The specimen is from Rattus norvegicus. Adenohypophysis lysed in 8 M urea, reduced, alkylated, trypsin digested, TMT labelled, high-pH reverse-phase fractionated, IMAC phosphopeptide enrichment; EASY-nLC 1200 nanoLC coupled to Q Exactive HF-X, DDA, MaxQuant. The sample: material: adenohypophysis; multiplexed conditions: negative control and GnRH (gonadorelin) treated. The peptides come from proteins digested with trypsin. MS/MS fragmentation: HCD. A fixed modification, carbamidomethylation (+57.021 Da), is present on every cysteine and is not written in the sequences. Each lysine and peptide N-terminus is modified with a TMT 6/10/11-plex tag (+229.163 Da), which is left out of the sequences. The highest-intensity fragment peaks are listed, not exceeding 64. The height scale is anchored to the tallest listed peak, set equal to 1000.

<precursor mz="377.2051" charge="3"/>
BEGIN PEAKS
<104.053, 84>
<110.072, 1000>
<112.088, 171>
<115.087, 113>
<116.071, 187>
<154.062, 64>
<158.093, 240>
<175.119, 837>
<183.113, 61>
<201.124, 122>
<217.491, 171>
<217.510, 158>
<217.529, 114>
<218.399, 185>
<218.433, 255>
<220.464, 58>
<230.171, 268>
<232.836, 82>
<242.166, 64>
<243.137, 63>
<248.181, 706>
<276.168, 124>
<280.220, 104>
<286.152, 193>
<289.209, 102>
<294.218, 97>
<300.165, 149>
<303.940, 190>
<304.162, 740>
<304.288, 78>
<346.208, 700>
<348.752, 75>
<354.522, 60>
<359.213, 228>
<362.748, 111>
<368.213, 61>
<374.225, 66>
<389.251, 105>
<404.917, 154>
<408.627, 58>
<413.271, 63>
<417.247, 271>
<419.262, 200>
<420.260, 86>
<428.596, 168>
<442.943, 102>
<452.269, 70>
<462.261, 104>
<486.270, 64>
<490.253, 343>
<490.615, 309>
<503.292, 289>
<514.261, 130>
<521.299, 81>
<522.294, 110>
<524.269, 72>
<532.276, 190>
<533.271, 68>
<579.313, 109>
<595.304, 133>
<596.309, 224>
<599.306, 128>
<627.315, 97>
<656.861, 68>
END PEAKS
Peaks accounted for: immonium H (110.072) | y1 (175.119) | b2 (490.253) | y4 (503.292) | tag ion (230.171) | y1-NH3 (158.093) | b1 (359.213) | immonium R-NH3 (112.088) | y2 (276.168) | y3 (389.251) | a2 (462.261) | b3 (627.315) | immonium M (104.053) | y4-NH3 (486.270)
Putative peptide: EMHNLTR
Certainty: high
Elemental formula: C44[13C]4H81N14[15N]O14S | Mass error: +1.9 ppm | Explained intensity: 33% | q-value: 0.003 | Protein match: Serine/threonine-protein kinase RIO3 (Riok3, D3ZND9) | Residues: 332-338 | Protein's organism: Rattus norvegicus